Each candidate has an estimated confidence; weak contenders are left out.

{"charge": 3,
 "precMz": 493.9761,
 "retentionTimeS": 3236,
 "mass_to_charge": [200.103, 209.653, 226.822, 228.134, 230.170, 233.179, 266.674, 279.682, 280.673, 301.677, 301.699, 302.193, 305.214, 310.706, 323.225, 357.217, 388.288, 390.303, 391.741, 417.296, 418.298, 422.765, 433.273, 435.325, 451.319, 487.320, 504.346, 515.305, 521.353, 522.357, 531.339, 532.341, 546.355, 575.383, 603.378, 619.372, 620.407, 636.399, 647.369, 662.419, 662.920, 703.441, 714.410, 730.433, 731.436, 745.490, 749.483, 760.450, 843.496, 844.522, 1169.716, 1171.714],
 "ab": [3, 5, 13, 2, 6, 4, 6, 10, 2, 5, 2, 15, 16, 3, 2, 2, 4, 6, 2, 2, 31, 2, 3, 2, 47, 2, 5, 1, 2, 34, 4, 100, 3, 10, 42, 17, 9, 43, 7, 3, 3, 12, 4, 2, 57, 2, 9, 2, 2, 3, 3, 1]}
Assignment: [TMTpro]-LNAQINAK[TMTpro]
ID confidence: very strong, 99%
Matched intensity: 76%
Cleavages seen: 7 of 7
Protein: Membrane protein insertase YidC (yidC, Q6MGL3)
Residues: 275-282
Taxon: Bdellovibrio bacteriovorus
Stretches of unproven order: none
Interpreted peaks:
y1	451.319
y2	522.357
y3	636.399
y4	749.483
b1	418.298
b2	532.341
b3	603.378
b4	731.436
b5	844.522
y3-NH3	619.372
b4-NH3	714.410
a1	390.303
a2	504.346
a3	575.383
a4	703.441
internal AQ	200.103
internal IN	228.134
whole tag	305.214

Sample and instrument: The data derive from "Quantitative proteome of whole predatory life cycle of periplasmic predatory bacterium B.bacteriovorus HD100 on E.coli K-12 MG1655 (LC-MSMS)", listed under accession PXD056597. The sample was sourced from Bdellovibrio bacteriovorus HD100. Sample conditions: strain: HD100 and K-12 MG1655; material: cell pellet; genotype: wild type; medium: Ca/HEPES buffer. Digestion of the proteins employed trypsin. Acquisition was done on Orbitrap Fusion Lumos.